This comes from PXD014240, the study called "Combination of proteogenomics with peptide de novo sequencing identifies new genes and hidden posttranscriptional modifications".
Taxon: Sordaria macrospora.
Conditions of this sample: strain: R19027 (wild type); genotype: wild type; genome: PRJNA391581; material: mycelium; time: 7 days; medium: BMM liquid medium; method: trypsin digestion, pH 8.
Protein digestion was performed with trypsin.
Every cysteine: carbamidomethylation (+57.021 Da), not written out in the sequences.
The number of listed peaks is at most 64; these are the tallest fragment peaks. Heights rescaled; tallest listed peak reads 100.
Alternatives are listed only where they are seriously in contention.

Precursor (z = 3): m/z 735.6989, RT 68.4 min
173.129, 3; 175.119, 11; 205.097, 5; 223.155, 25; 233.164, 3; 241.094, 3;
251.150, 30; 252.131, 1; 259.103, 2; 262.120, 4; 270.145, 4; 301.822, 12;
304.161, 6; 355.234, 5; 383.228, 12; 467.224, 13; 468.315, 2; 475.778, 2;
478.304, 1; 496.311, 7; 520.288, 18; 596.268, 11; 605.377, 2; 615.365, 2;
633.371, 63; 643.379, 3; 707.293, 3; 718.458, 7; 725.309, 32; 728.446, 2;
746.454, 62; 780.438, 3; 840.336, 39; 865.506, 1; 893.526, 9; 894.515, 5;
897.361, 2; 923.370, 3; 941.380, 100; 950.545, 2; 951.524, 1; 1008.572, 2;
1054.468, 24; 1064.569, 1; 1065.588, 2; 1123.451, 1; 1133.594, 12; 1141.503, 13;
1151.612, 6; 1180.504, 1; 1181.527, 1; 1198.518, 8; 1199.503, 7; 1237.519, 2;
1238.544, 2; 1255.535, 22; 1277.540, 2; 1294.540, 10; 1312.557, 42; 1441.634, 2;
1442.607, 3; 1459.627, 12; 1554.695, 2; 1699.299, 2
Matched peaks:
175.119	y1 +R
304.161	y2 +E
467.224	y3 +Y
596.268	y4 +E
725.309	y5 +E
840.336	y6 +D
941.380	y7 +T
1054.468	y8 +L
1141.503	y9 +S
1198.518	y10 +G
1255.535	y11 +G
1312.557	y12 +G
1459.627	y13 +F
251.150	b2 +HI
520.288	b5 +PTA
633.371	b6 +L
746.454	b7 +L
893.526	b8 +F
950.545	b9 +G
475.778	b9++
1151.612	b12 +GGS
707.293	y5-H2O
923.370	y7-H2O
1180.504	y10-H2O
1237.519	y11-H2O
1294.540	y12-H2O
1441.634	y13-H2O
1442.607	y13-NH3
1554.695	y14-H2O
615.365	b6-H2O
728.446	b7-H2O
223.155	a2
605.377	a6
718.458	a7
205.097	internal FG
259.103	internal GGGS
262.120	internal FGG
270.145	internal PTA
383.228	internal IPTA
496.311	internal PTALL
643.379	internal PTALLF
What it could be:
  HIPTALLFGGGSLTDEEYER - high
Modifications: none | Elemental formula: C98H149N25O33 | Calculated mass: 2204.0750 Da | Bonds covered: 16 of 19 | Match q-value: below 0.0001 | Source protein: Uncharacterized protein (SMACR_08229, A0A8S8ZHP3) | Observed mass: 2204.075 Da